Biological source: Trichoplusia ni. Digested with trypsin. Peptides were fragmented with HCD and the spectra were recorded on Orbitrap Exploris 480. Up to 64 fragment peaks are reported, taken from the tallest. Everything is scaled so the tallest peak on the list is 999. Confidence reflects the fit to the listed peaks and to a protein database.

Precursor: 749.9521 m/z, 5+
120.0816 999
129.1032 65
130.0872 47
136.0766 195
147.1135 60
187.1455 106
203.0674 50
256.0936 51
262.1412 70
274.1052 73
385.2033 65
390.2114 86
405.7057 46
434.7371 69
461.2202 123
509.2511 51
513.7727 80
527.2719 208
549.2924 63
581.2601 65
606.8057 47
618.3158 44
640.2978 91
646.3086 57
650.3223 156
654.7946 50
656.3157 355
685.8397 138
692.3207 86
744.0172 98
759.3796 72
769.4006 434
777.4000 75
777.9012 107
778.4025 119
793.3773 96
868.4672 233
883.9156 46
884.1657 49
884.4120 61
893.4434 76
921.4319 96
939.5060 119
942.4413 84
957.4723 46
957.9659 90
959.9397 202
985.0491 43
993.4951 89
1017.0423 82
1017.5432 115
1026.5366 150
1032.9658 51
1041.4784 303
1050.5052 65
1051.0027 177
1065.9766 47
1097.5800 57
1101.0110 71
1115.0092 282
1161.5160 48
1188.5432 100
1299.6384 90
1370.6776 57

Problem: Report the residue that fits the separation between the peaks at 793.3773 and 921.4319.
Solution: It works out to 128.0546, which fits glutamine (Q) (residue mass 128.0586).

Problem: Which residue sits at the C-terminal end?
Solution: R, that is, arginine.

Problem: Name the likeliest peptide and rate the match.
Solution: VNSHAHFQPEEEREVEYFFASDASAVIEHTNR
Confidence: near certain, 99%
Next best: none

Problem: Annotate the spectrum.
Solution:
120.0816 F immonium
769.4006 y6
656.3157 y5
1041.4784 b17(2+)
1115.0092 b18(2+)
868.4672 y7
527.2719 y4
959.9397 b16(2+)
136.0766 Y immonium
650.3223 y12(2+)
1026.5366 y9
685.8397 y13(2+)
461.2202 b8(2+)
939.5060 y8
1188.5432 b19(2+)
921.4319 b8
793.3773 b7
640.2978 b16(3+)
1299.6384 y12
390.2114 y3
942.4413 y24(3+)
513.7727 y9(2+)
893.4434 a8
274.1052 internal ASD
759.3796 y14(2+)
434.7371 y7(2+)
385.2033 y6(2+)
549.2924 y10(2+)
1370.6776 y13
646.3086 b6
1097.5800 y10
256.0936 internal ASD-18
509.2511 b5
1032.9658 b17-17(2+)
203.0674 internal SD
606.8057 y11(2+)
618.3158 a6

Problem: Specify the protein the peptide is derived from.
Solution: glutamine--fructose-6-phosphate transaminase (isomerizing) (LOC113492741, A0A7E5VD55), residues 234 to 265.